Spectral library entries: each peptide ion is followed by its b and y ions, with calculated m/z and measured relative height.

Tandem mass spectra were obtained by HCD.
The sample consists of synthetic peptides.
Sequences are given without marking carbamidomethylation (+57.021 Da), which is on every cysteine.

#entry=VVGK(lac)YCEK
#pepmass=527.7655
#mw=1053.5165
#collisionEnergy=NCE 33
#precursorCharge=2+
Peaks
147.11[164] (y1)
199.14[1000] (b2)
256.17[58] (b3)
276.16[270] (y2)
428.70[109] (y6 2+)
456.28[40] (b4)
856.39[447] (y6)

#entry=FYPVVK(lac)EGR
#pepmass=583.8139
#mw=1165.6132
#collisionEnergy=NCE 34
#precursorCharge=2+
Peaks
175.12[119] (y1)
232.14[88] (y2)
311.14[64] (b2)
330.69[23] (y5 2+)
361.18[72] (y3)
380.22[14] (y6 2+)
428.75[374] (y7 2+)
507.26[8] (b4)
510.28[9] (y8 2+)
561.30[241] (y4)
660.37[675] (y5)
759.44[295] (y6)
856.49[1000] (y7)
992.51[7] (b8)

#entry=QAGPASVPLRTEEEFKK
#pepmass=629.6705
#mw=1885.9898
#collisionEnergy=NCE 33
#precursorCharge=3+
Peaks
147.11[429] (y1)
200.10[262] (b2)
257.12[57] (b3)
275.21[194] (y2)
354.18[9] (b4)
422.28[173] (y3)
533.78[22] (y8 2+)
551.32[64] (y4)
590.32[23] (y9 2+)
638.85[983] (y10 2+)
680.36[50] (y5)
688.38[343] (y11 2+)
708.37[17] (b8)
731.90[976] (y12 2+)
733.37[817] (b14 2+)
767.42[535] (y13 2+)
809.40[23] (y6)
815.94[375] (y14 2+)
844.45[1000] (y15 2+)
870.95[81] (b16 2+)
879.97[226] (y16 2+)
910.45[51] (y7)
1276.69[242] (y10)
1375.76[18] (y11)
1462.79[15] (y12)

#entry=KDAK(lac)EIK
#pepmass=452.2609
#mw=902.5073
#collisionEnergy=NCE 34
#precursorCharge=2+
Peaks
147.11[327] (y1)
244.13[43] (b2)
258.14[156] (b4 2+)
260.20[31] (y2)
315.17[71] (b3)
330.70[18] (y5 2+)
389.24[305] (y3)
515.28[16] (b4)
589.36[240] (y4)
660.39[1000] (y5)

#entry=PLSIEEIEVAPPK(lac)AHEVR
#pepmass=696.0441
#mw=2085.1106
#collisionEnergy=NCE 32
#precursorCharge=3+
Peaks
175.12[111] (y1)
211.14[160] (b2)
270.65[12] (y4 2+)
274.19[193] (y2)
298.18[147] (b3)
306.17[24] (y5 2+)
403.23[19] (y3)
406.22[17] (y6 2+)
411.26[51] (b4)
454.75[186] (y7 2+)
503.28[1000] (y8 2+)
538.80[68] (y9 2+)
540.29[138] (y4)
540.30[138] (b5)
588.33[5] (y10 2+)
611.33[75] (y5)
652.85[27] (y11 2+)
669.35[207] (b6)
738.40[6] (b13 2+)
773.91[12] (y13 2+)
773.92[12] (b14 2+)
782.43[115] (b7)
811.44[43] (y6)
838.44[24] (y14 2+)
842.45[10] (b15 2+)
908.49[307] (y7)
911.47[258] (b8)
938.49[27] (y16 2+)
995.04[11] (y17 2+)
1005.55[785] (y8)
1010.54[51] (b9)
1076.58[202] (y9)
1081.58[19] (b10)
1175.65[62] (y10)
1304.70[51] (y11)
1417.78[12] (y12)
1675.86[2] (y14)

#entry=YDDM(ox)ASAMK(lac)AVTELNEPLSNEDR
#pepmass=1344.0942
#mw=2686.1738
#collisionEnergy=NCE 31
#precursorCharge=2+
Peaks
175.12[241] (y1)
290.15[102] (y2)
394.12[99] (b3)
419.19[95] (y3)
533.23[146] (y4)
541.16[105] (b4)
612.20[92] (b5)
620.26[245] (y5)
699.23[84] (b6)
770.27[124] (b7)
830.40[1000] (y7)
901.31[151] (b8)
959.44[203] (y8)
1073.49[486] (y9)
1101.42[92] (b9)
1172.46[153] (b10)
1186.57[296] (y10)
1271.53[166] (b11)
1315.61[205] (y11)
1372.58[19] (b12)
1416.66[454] (y12)
1501.62[19] (b13)
1515.73[268] (y13)
1586.77[277] (y14)
1786.88[101] (y15)
1917.92[64] (y16)

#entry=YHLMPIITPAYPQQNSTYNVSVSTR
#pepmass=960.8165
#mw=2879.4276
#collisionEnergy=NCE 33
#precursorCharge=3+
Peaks
175.12[145] (y1)
273.13[35] (b4 2+)
276.17[57] (y2)
301.13[516] (b2)
363.20[379] (y3)
414.21[1000] (b3)
462.27[169] (y4)
485.26[53] (b8 2+)
545.25[559] (b4)
549.30[607] (y5)
642.31[65] (b5)
648.37[233] (y6)
755.39[377] (b6)
762.41[413] (y7)
790.89[588] (y14 2+)
868.47[381] (b7)
872.42[134] (y15 2+)
925.47[510] (y8)
956.46[55] (y17 2+)
969.52[495] (b8)
1026.52[411] (y9)
1113.55[565] (y10)
1137.61[402] (b10)
1227.60[708] (y11)
1300.68[430] (b11)
1355.66[603] (y12)
1483.71[146] (y13)
1525.79[67] (b13)
1580.77[802] (y14)

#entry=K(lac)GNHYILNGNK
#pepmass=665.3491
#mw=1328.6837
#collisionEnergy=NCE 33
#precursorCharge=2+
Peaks
147.11[397] (y1)
258.14[130] (b2)
261.16[327] (y2)
318.18[373] (y3)
336.66[51] (b5 2+)
372.19[193] (b3)
393.20[61] (b6 2+)
432.22[335] (y4)
449.74[50] (b7 2+)
479.76[138] (y8 2+)
509.25[411] (b4)
536.78[77] (y9 2+)
545.30[359] (y5)
565.29[115] (y10 2+)
658.39[273] (y6)
672.31[844] (b5)
785.39[1000] (b6)
821.45[505] (y7)
898.48[489] (b7)
958.51[205] (y8)
1012.52[296] (b8)
1069.54[199] (b9)
1072.55[76] (y9)
1129.57[70] (y10)
1183.59[181] (b10)

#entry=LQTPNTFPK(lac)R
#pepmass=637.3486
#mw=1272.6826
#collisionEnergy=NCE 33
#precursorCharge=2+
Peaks
175.12[83] (y1)
242.15[448] (b2)
343.20[143] (b3)
375.24[10] (y2)
466.25[192] (y7 2+)
472.29[279] (y3)
516.78[96] (y8 2+)
619.36[135] (y4)
720.40[149] (y5)
802.41[8] (b7)
834.45[137] (y6)
931.50[1000] (y7)
1032.55[470] (y8)
1160.61[9] (y9)

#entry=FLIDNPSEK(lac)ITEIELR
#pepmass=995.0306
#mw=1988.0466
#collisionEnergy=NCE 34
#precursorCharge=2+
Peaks
175.12[325] (y1)
261.16[440] (b2)
288.20[264] (y2)
374.24[23] (b3)
417.25[123] (y3)
489.27[74] (b4)
530.33[177] (y4)
603.31[88] (b5)
659.37[105] (y5)
693.88[81] (y11 2+)
760.42[415] (y6)
873.50[336] (y7)
1073.62[348] (y8)
1202.66[187] (y9)
1289.69[306] (y10)
1386.75[1000] (y11)
1500.79[271] (y12)
1615.82[257] (y13)
1728.90[67] (y14)

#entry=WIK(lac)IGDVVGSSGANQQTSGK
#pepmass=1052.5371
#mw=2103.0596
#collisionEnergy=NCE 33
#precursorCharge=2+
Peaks
147.11[61] (y1)
204.13[62] (y2)
291.17[129] (y3)
300.17[184] (b2)
392.21[83] (y4)
500.29[1000] (b3)
520.27[66] (y5)
648.33[71] (y6)
762.37[121] (y7)
833.41[78] (y8)
884.49[67] (b7)
890.43[139] (y9)
977.46[210] (y10)
1064.50[115] (y11)
1121.52[725] (y12)
1220.59[332] (y13)
1319.66[127] (y14)
1434.68[67] (y15)
1491.70[406] (y16)
1604.79[154] (y17)